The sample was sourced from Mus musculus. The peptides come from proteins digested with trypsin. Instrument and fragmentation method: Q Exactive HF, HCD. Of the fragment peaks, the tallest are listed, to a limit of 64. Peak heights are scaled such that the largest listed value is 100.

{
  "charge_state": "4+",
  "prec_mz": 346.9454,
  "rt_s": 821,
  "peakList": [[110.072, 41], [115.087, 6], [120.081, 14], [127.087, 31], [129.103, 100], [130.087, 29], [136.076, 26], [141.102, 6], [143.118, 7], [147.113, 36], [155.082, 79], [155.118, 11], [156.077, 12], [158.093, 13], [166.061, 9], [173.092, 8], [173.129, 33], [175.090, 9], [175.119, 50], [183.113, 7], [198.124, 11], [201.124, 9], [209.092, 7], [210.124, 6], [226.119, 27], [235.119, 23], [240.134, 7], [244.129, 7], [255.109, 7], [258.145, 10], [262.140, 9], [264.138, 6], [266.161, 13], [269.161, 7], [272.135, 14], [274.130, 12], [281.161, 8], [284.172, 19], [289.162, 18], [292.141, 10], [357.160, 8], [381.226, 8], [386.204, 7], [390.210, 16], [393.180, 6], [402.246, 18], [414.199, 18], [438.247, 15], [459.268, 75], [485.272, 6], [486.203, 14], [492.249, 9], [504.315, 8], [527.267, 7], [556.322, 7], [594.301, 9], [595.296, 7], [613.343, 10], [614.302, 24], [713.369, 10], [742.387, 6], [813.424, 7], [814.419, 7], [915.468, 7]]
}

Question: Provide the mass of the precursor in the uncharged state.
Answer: With 1.00728 as the proton mass, (m/z − 1.00728) × 4 = 1383.752 Da.

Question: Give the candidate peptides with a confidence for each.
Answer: LLDKTTVSHNTR
Reliability: confident

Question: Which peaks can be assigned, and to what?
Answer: 175.119 y1, 110.072 imm(H), 614.302 y5, 390.210 y3, 158.093 y1-17, 713.369 y6, 814.419 y7, 527.267 y4, 915.468 y8, 264.138 y4^2+
Looks chimeric with: VKAEGPGLNR (3+), giving 289.162 y2, 402.246 y3, 459.268 y4, 485.272 b5, 556.322 y5, 613.343 y6, 742.387 y7, 813.424 y8